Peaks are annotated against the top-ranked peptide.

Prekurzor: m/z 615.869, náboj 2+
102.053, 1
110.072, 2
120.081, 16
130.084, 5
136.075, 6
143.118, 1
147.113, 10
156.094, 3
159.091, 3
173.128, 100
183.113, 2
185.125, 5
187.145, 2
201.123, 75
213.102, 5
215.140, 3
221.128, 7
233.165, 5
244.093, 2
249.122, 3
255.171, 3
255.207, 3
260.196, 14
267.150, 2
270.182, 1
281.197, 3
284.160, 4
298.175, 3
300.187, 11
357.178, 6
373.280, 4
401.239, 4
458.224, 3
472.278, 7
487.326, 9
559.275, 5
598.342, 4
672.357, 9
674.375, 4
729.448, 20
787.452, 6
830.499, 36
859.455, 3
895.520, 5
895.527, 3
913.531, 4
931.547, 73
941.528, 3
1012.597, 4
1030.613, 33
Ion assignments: 147.113 [y1 +K], 260.196 [y2 +L], 373.280 [y3 +I], 487.326 [y4 +N], 729.448 [y6 +LE], 830.499 [y7 +T], 931.547 [y8 +T], 1030.613 [y9 +V], 201.123 [b2 +SL], 300.187 [b3 +V], 401.239 [b4 +T], 130.084 [y1-NH3], 913.531 [y8-H2O], 1012.597 [y9-H2O], 183.113 [b2-H2O], 173.128 [a2], 187.145 [internal-TL-CO], 215.140 [internal-TL], 244.093 [internal-EN], 357.178 [internal-LEN], 458.224 [internal-TLEN]
Candidate peptides: {"SLVTTLENILK": 0.99}
Modifications: none
Formula: C55H99N13O18
Calculated mass: 1229.7231 Da
Share of listed intensity explained: 77%
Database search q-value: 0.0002
Neutral mass: 1229.723 Da
Order not fixed by the main ion series: S1-L2, L6-E7

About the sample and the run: Protein cleavage by trypsin.